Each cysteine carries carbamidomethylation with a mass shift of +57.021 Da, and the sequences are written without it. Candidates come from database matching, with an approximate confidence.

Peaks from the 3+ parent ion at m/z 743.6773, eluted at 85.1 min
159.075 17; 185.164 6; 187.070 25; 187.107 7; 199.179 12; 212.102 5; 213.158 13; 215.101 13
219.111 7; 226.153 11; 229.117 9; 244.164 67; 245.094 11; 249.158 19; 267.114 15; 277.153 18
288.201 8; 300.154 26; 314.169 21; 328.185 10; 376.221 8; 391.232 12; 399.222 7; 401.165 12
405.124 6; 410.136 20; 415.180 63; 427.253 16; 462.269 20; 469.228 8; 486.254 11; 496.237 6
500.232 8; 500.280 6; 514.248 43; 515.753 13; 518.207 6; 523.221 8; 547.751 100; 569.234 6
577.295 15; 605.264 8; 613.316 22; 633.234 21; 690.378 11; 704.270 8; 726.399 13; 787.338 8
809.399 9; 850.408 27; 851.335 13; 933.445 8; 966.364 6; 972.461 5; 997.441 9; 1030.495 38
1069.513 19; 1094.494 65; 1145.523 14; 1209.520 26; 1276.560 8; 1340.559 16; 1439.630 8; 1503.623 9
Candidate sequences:
1. DALDVVLYMDPM(ox)CLDAFPK	almost certain, 99%
Modifications: oxidation on M12 | Monoisotopic mass: 2228.0204 Da | Precursor mass error: -4.6 ppm | Intensity explained: 87% | Bonds covered: 16 of 18 | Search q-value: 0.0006 | From protein: Glutathione S-transferase class-mu 26 kDa isozyme (P08515) | Position in protein: 157-175
Fragment annotation: 244.16: y2; 391.23: y3; 462.27: y4; 577.30: y5; 690.38: y6; 850.41: y7; 997.44: y8; 1094.49: y9; 547.75: y9^2+; 1209.52: y10; 605.26: y10^2+; 1340.56: y11; 1503.62: y12; 187.07: b2; 300.15: b3; 415.18: b4; 514.25: b5; 613.32: b6; 726.40: b7; 226.15: y2-18; 933.45: y8-64; 1030.50: y9-64; 515.75: y9-64^2+; 1145.52: y10-64; 1276.56: y11-64; 1439.63: y12-64; 496.24: b5-18; 159.08: a2; 486.25: a5; 185.16: int. VL-28; 187.11: int. DV-28; 213.16: int. VL; 215.10: int. DV; 219.11: int. AF; 229.12: int. LD; 245.09: int. PM(ox); 249.16: int. LY-28; 277.15: int. LY; 314.17: int. DVV; 328.19: int. LDV; 376.22: int. VLY; 399.22: int. ALDV; 405.12: int. PM(ox)C; 410.14: int. YMD; 427.25: int. LDVV; 518.21: int. PM(ox)CL; 523.22: int. LYMD; 633.23: int. PM(ox)CLD; 704.27: int. PM(ox)CLDA

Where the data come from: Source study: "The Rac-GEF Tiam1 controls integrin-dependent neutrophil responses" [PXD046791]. This one is from Mus musculus. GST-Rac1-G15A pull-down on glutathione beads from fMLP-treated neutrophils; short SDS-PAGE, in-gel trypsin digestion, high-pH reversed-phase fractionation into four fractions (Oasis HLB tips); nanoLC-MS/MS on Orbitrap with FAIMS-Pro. Conditions of this sample: material: neutrophils; treatment: fMLP; bait GST-Rac1-G15A; extract: GST-Rac1-G15A pull-down, high-pH reversed-phase fractions. The enzyme used for digestion was trypsin. The peptide ions were fragmented by HCD; the mass spectrometer was Orbitrap Fusion Lumos.